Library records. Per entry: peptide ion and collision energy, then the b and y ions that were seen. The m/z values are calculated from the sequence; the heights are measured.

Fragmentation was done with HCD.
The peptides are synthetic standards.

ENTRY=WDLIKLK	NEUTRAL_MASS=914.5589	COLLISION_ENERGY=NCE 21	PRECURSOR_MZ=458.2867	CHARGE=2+
Ion m/z    I(rel) %   ion
147.113    16         y1
260.197    10         y2
302.114    61         b2
307.734    2          y5++
388.292    16         y3
415.198    18         b3
501.376    32         y4
528.282    5          b4
614.460    100        y5
656.377    1          b5
729.487    72         y6
769.461    10         b6
//

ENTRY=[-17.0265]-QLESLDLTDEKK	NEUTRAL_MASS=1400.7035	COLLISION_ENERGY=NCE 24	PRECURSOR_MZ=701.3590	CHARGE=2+
Ion m/z    I(rel) %   ion
147.113    14         y1
225.123    15         b2
275.208    24         y2
354.166    25         b3
404.250    23         y3
441.198    39         b4
481.264    7          y8++
519.277    19         y4
524.780    49         y9++
554.282    14         b5
589.301    27         y10++
620.325    40         y5
669.309    33         b6
733.409    54         y6
782.393    12         b7
848.436    100        y7
883.441    10         b8
961.520    24         y8
1048.552   24         y9
1127.510   4          b10
//

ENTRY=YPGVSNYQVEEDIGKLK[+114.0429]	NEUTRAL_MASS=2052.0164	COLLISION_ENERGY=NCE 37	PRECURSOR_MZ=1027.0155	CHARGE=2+
Ion m/z    I(rel) %   ion
261.123    32         b2
261.156    100        y1
318.145    87         b3
374.240    95         y2
417.213    16         b4
502.335    50         y3
559.356    93         y4
618.288    33         b6
672.440    32         y5
781.352    9          b7
787.467    17         y6
909.410    9          b8
916.510    9          y7
1008.479   9          b9
1045.552   17         y8
1137.521   9          b10
1144.621   7          y9
1381.591   12         b12
//

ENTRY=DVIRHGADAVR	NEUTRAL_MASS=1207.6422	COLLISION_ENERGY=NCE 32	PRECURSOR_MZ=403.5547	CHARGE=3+
Ion m/z    I(rel) %   ion
175.119    16         y1
215.103    5          b2
274.187    3          y2
311.177    7          b5++
339.688    6          b6++
345.224    25         y3
363.188    10         y7++
375.206    2          b7++
432.720    12         b8++
441.239    21         y8++
460.251    20         y4
468.238    2          b9++
484.288    10         b4
497.781    100        y9++
531.289    8          y5
547.315    6          y10++
588.310    20         y6
621.347    2          b5
678.368    1          b6
725.369    11         y7
864.432    2          b8
//

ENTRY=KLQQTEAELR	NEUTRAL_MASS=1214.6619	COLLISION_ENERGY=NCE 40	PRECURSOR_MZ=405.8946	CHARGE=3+
Ion m/z    I(rel) %   ion
175.119    100        y1
242.186    14         b2
288.203    88         y2
370.245    18         b3
400.219    5          b7++
417.246    31         y3
488.283    73         y4
498.303    3          b4
617.325    19         y5
718.373    4          y6
//

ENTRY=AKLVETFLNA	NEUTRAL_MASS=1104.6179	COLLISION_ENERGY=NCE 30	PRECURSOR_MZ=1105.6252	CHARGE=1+
Ion m/z    I(rel) %   ion
200.139    55         b2
204.098    9          y2
313.223    38         b3
317.182    25         y3
412.292    44         b4
541.334    54         b5
642.382    68         b6
694.341    9          y6
789.451    100        b7
902.535    83         b8
1016.578   49         b9
//

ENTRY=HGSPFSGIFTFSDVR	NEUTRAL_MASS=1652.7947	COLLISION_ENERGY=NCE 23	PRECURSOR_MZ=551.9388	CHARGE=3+
Ion m/z    I(rel) %   ion
175.119    4          y1
195.088    2          b2
263.624    2          b5++
274.187    33         y2
282.120    3          b3
307.140    2          b6++
312.161    6          y5++
335.651    9          b7++
362.685    15         y6++
379.172    3          b4
389.214    11         y3
392.193    39         b8++
436.219    49         y7++
465.727    23         b9++
476.246    44         y4
492.761    2          y8++
516.251    28         b10++
526.241    10         b5
613.273    7          b6
623.315    79         y5
633.301    2          b12++
670.294    100        b7
724.362    76         y6
783.378    85         b8
871.431    70         y7
930.447    15         b9
984.515    1          y8
1031.495   4          b10
1041.536   2          y9
//

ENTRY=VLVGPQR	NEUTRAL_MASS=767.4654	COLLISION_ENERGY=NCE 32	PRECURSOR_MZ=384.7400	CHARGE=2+
Ion m/z    I(rel) %   ion
175.119    11         y1
213.160    30         b2
229.130    1          y4++
278.664    1          y5++
303.178    1          y2
400.230    11         y3
457.252    60         y4
556.320    100        y5
669.404    14         y6
//

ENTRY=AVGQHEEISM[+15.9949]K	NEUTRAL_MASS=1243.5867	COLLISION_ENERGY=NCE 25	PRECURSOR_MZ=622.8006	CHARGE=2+
Ion m/z    I(rel) %   ion
147.113    3          y1
171.113    2          b2
294.148    2          y2
356.193    2          b4
381.180    2          y3
445.208    2          y7++
493.252    1          b5
494.264    2          y4
537.748    11         y9++
587.282    2          y10++
623.307    100        y5
751.337    3          b7
752.349    2          y6
864.421    3          b8
889.408    5          y7
1074.488   3          y9
//

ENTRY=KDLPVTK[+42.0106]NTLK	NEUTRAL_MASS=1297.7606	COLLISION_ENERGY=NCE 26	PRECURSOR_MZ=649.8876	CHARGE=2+
Ion m/z    I(rel) %   ion
147.113    9          y1
244.129    17         b2
260.197    4          y2
357.213    59         b3
361.245    3          y3
454.266    2          b4
471.785    15         y8++
475.287    6          y4
520.293    7          b9++
528.327    16         y9++
553.334    7          b5
645.393    7          y5
654.382    3          b6
746.441    16         y6
824.488    3          b7
845.509    8          y7
938.531    2          b8
942.562    100        y8
1039.578   4          b9
1055.646   19         y9
1152.662   7          b10
1170.673   27         y10
//

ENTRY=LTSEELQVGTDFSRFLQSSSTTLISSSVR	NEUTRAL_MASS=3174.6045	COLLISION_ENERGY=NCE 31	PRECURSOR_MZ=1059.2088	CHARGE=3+
Ion m/z    I(rel) %   ion
175.119    10         y1
215.139    9          b2
431.214    5          b4
448.251    4          y4
535.283    12         y5
560.256    14         b5
648.367    9          y6
673.340    6          b6
761.452    5          y7
801.399    6          b7
862.499    8          y8
884.981    3          y16++
900.467    4          b8
928.497    6          y17++
963.547    6          y9
1002.031   26         y18++
1050.579   8          y10
1059.545   22         y19++
1110.069   10         y20++
1137.611   8          y11
1138.579   100        y21++
1188.114   50         y22++
1224.643   12         y12
1252.143   37         y23++
1308.685   26         y24++
1352.702   6          y13
1364.687   4          b25++
1373.206   10         y25++
1437.728   5          y26++
1465.786   3          y14
1481.244   10         y27++
1612.854   3          y15
//

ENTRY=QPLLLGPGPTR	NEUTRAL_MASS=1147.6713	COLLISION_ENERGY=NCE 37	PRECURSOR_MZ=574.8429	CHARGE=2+
Ion m/z    I(rel) %   ion
175.119    9          y1
226.119    1          b2
264.150    3          y5++
276.167    1          y2
339.203    3          b3
373.219    3          y3
430.241    4          y4
527.294    27         y5
584.315    100        y6
697.399    54         y7
810.483    20         y8
923.567    38         y9
1020.620   2          y10
//